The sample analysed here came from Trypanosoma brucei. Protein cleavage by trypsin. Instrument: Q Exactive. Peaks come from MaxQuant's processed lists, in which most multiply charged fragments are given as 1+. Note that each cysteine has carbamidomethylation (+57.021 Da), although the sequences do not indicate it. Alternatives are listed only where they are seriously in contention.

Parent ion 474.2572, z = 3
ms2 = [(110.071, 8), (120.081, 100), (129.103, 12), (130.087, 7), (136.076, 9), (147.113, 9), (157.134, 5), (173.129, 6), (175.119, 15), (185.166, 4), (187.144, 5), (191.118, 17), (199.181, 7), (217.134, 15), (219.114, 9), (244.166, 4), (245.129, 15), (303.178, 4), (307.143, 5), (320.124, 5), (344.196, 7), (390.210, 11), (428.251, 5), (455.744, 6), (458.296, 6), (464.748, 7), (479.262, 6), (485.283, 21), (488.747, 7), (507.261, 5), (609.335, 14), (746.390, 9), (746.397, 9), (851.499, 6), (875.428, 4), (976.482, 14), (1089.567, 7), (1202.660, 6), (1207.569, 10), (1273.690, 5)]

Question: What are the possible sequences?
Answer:
  FALLTEHSFLSR	99%

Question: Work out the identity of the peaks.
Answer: 175.119 [y1]; 609.335 [y5]; 746.397 [y6]; 875.428 [y7]; 976.482 [y8]; 488.747 [y8²⁺]; 1089.567 [y9]; 1202.660 [y10]; 1273.690 [y11]; 219.114 [b2]; 245.129 [y2-NH3]; 191.118 [a2]; 110.071 [immonium H]; 120.081 [immonium F]

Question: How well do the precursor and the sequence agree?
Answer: From the calculated m/z, 474.2576, an error of -0.9 ppm follows.